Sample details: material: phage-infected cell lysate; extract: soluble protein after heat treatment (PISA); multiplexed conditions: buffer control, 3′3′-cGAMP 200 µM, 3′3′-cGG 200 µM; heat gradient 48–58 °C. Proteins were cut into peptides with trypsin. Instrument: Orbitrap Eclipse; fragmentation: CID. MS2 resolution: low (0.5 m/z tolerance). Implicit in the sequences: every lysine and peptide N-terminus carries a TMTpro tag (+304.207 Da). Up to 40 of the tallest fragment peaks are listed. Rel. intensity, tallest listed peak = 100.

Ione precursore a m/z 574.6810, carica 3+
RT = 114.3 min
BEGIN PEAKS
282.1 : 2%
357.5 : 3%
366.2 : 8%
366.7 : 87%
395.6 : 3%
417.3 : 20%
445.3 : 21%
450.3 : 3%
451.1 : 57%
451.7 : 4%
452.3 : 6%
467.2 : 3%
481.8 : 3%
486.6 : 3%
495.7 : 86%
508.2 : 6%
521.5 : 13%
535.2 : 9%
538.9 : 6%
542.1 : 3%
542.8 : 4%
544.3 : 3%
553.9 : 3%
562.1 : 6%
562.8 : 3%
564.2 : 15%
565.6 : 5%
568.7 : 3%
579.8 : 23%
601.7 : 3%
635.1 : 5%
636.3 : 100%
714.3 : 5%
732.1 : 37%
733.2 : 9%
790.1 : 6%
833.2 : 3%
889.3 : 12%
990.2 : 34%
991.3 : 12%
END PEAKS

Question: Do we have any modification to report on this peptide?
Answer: No, none.

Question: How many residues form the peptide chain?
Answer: It contains 10 residues.

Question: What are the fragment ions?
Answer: y4²⁺ at 366.7; y5²⁺ at 417.3; b5²⁺ at 445.3; y1 at 451.1; b6-H2O²⁺ at 486.6; b6²⁺ at 495.7; b7-H2O²⁺ at 535.2; b7²⁺ at 544.3; y2 at 564.2; b8²⁺ at 579.8; b9²⁺ at 636.3; y4 at 732.1; y4 13C at 733.2; b4 at 790.1; y5 at 833.2; b5 at 889.3; b6 at 990.2; b6 13C at 991.3

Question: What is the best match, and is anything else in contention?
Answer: ENIEVTPALK
Probability: 0.99